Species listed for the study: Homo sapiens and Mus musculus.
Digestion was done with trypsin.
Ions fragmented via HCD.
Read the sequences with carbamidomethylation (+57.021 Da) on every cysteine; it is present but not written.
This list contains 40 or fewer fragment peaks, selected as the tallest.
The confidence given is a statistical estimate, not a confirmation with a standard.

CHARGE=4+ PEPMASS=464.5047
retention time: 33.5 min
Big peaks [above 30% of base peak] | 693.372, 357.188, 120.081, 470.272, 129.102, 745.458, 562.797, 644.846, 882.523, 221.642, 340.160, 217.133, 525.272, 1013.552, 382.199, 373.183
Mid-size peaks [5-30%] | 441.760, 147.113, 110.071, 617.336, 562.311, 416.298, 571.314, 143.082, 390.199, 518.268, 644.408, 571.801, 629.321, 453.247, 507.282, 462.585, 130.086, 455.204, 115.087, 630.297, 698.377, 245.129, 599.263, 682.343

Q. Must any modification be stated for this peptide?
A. Modifications to report: none.

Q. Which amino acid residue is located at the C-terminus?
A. Lysine, written K.

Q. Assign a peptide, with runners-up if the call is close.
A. KNNIPFQMHTVELRK, 99%

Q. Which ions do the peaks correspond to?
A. y(1) (147.113), y(3) (416.298), y(5) (644.408), y(6) (745.458), y(7) (882.523), y(7)^2+ (441.760), y(8) (1013.552), y(8)^2+ (507.282), y(9)^2+ (571.314), y(10)^2+ (644.846), y(11)^2+ (693.372), y(11)^3+ (462.585), b(3) (357.188), b(4) (470.272), b(13)^3+ (518.268), y(1)-H2O (129.102), y(1)-NH3 (130.086), y(9)-H2O^2+ (562.311), y(9)-NH3^2+ (562.797), b(3)-NH3 (340.160), b(4)-NH3 (453.247), internal PF-CO (217.133), internal PF (245.129), imm. H (110.071), imm. F (120.081)

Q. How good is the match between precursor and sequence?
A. That is an error of -2.0 ppm, since the calculated m/z is 464.5056.